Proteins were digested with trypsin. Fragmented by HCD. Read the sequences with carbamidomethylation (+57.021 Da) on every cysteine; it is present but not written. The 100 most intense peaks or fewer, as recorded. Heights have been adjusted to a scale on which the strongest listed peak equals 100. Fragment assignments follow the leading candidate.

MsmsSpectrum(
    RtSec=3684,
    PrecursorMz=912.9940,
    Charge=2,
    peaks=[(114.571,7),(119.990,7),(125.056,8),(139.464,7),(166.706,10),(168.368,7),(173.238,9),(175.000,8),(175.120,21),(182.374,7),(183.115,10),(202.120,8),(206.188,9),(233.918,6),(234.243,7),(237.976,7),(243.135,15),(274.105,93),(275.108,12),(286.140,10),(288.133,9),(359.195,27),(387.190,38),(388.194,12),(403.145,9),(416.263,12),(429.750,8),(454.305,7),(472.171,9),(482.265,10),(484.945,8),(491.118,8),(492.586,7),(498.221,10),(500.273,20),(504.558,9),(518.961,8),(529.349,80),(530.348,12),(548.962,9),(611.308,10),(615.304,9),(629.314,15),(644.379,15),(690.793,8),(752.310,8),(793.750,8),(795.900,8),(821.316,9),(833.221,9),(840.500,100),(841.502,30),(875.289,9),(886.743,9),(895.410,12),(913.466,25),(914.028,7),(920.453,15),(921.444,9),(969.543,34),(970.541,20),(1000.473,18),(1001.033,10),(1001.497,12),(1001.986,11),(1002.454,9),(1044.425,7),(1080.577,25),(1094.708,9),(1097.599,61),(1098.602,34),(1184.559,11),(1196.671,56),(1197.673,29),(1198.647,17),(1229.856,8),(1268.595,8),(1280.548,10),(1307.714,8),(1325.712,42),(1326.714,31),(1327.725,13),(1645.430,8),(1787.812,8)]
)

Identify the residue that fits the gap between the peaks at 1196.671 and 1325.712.
The gap comes to 129.041. The residue that fits is glutamate (E), residue mass 129.043.

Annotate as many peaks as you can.
y8 at 840.500, b3 at 274.105, y5 at 529.349, y10 at 1097.599, y11 at 1196.671, y12 at 1325.712, b4 at 387.190, y10 isotope at 1098.602, y9 at 969.543, y12 isotope at 1326.714, y8 isotope at 841.502, y11 isotope at 1197.673, a4 at 359.195, y10-NH3 at 1080.577, y1 at 175.120, b5 at 500.273, y9 isotope at 970.541, LE internal at 243.135, b6 at 629.314, y6 at 644.379, y12 2nd isotope at 1327.725, y5 isotope at 530.348, b4 isotope at 388.194, b3 isotope at 275.108, y4 at 416.263, b5-H2O at 482.265, b6-H2O at 611.308, GDL internal at 286.140, y12-H2O at 1307.714

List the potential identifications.
TGDLLEVQQ[+0.9840]PVDLGALR
Probability: 0.99

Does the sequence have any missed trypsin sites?
Missed sites: 0.

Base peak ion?
The peak at m/z 840.500 is y8: the last 8 residues (PVDLGALR), charge 1+.